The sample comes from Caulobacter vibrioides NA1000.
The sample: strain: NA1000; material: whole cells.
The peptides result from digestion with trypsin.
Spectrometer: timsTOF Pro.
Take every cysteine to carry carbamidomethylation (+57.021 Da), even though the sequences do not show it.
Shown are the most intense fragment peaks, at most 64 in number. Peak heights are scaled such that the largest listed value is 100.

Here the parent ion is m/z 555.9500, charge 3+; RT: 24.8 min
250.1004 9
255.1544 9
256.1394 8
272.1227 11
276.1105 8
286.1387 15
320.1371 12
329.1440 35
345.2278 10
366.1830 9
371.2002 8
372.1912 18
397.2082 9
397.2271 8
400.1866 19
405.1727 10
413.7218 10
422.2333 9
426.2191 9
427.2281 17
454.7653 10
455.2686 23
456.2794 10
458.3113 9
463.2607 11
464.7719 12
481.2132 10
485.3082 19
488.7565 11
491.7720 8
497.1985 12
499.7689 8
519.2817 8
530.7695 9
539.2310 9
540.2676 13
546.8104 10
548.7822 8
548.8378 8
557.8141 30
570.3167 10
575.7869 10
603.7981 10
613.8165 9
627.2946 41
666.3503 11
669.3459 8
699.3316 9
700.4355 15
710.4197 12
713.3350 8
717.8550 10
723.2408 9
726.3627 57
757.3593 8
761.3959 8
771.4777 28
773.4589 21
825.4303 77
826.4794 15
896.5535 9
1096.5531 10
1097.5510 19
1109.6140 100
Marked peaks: 426.2191 y4 | 540.2676 y5 +N | 627.2946 y6 +S | 726.3627 y7 +V | 825.4303 y8 +V | 1096.5531 y11 +DGV | 548.7822 y11(2+) | 669.3459 y14(2+) +IGA | 329.1440 b4 | 717.8550 b16(2+) | 575.7869 y12-17(2+) | 603.7981 y13-18(2+) | 272.1227 internal DGV | 286.1387 internal DIG
Assignment: AAADIGADGVVVSNHGGR [fairly confident]
Modifications: none
Calculated mass: 1664.8230 Da
Precursor mass error: +3.1 ppm
Intensity explained: 32%
Bonds covered: 8 of 17
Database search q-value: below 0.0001
Species: Caulobacter vibrioides
Measured neutral mass: 1664.828 Da
Stretches of unproven order: A1-D4, I5-A7, D8-V10, H15-G16, G17-R18